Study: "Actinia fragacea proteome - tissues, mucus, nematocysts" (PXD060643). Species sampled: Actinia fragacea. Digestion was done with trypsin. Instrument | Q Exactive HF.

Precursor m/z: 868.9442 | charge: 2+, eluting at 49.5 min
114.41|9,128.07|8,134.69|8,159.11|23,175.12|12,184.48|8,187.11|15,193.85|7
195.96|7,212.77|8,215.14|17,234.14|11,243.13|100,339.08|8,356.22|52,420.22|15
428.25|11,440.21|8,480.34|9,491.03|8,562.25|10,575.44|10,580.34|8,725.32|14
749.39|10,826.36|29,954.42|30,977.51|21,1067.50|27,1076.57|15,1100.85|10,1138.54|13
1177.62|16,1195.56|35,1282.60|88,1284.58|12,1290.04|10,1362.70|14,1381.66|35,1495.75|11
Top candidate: LEIVSGALQTYGSQDR
Reliability: almost certain, 99%
Modified residues: none
Elemental formula: C74H121N21O27
Mass error: -0.1 ppm
Explained intensity: 66%
Backbone bonds with an ion: 11 of 15
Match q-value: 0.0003
Precursor neutral mass: 1735.874 Da
Stretches of unproven order: L1-E2, G12-D15
What each peak is: y1 = 175.12 | y5 = 562.25 | y6 = 725.32 | y7 = 826.36 | y8 = 954.42 | y9 = 1067.50 | y10 = 1138.54 | y11 = 1195.56 | y12 = 1282.60 | y13 = 1381.66 | b2 = 243.13 | b3 = 356.22 | a2 = 215.14 | internal VS-28 = 159.11 | internal VS = 187.11